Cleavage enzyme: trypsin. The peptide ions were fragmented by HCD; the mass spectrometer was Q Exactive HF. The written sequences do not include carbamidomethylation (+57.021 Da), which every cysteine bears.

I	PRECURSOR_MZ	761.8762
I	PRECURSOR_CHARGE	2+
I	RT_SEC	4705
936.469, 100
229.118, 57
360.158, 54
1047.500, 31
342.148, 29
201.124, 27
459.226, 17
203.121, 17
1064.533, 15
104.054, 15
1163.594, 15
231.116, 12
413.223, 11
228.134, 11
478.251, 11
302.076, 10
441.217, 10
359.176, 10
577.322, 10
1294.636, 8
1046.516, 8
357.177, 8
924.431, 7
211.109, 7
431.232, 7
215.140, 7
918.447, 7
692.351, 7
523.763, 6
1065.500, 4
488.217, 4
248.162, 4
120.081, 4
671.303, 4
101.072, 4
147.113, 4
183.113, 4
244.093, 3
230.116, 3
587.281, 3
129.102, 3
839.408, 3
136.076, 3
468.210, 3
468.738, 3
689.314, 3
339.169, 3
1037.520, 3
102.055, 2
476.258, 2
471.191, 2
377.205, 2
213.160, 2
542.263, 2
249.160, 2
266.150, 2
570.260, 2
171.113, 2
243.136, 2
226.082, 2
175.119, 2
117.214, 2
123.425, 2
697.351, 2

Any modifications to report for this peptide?
Modifications to report: none.

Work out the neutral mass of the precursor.
The calculation (m/z − 1.00728) × 2 returns 1521.738 Da.

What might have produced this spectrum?
EVMVQPFDVTETK (0.99)

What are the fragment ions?
147.113 y1, 248.162 y2, 377.205 y3, 478.251 y4, 577.322 y5, 692.351 y6, 839.408 y7, 936.469 y8, 468.738 y8++, 1064.533 y9, 1163.594 y10, 1294.636 y11, 697.351 y12++, 229.118 b2, 360.158 b3, 459.226 b4, 587.281 b5, 129.102 y1-H2O, 918.447 y8-H2O, 1046.516 y9-H2O, 1047.500 y9-NH3, 523.763 y9-H2O++, 211.109 b2-H2O, 342.148 b3-H2O, 441.217 b4-H2O, 570.260 b5-NH3, 102.055 a1, 201.124 a2, 431.232 a4, 203.121 int(VM-CO), 228.134 int(VQ), 231.116 int(VM), 359.176 int(MVQ), 488.217 int(QPFD), 689.314 int(PFDVTE), 101.072 imm. Q, 104.054 imm. M, 120.081 imm. F

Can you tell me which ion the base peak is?
For m/z 936.469, the assignment is y8: the last 8 residues (PFDVTETK), charge 1+.